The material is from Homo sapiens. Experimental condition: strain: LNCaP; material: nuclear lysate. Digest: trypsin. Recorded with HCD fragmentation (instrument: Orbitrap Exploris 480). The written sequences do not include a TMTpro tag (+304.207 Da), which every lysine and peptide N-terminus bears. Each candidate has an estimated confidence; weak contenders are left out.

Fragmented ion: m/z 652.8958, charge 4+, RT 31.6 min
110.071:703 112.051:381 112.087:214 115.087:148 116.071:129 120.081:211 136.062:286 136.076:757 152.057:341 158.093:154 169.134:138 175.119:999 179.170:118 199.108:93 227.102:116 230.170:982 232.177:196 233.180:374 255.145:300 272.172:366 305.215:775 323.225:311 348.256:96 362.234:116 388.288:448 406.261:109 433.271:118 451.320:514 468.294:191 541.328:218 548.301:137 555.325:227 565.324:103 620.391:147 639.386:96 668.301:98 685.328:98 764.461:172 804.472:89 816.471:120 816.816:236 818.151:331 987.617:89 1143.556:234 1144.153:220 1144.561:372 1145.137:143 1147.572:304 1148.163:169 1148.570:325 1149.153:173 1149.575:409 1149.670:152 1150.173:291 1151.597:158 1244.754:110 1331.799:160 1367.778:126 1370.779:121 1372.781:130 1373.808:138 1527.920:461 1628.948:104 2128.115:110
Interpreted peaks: y1 +R = 175.119, y2 +P = 272.172, y4 +PV = 468.294, y5 +S = 555.325, y6 +K = 987.617, y9 +GSL = 1244.754, y10 +S = 1331.799, y12 +PV = 1527.920, y12++ = 764.461, y13 +T = 1628.948, b1 +G = 362.234, b3 +GE = 548.301, b5++ +KT = 541.328, b7++ +PV = 639.386, y1-NH3 = 158.093, y2-NH3 = 255.145, immonium R-NH3 = 112.087, whole tag = 305.215
Assignment: GGEKTPVSGSLKSPVPR
Estimated probability: 99%
Modifications: only the fixed ones
Calculated mass: 2607.5530 Da
Bond coverage: 11 of 16
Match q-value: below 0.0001
From protein: THO complex subunit 2 (THOC2, Q8NI27)
Taxon: Homo sapiens
Neutral mass: 2607.554 Da
Order taken from the database: G2-E3, P6-V7, G9-L11, P14-V15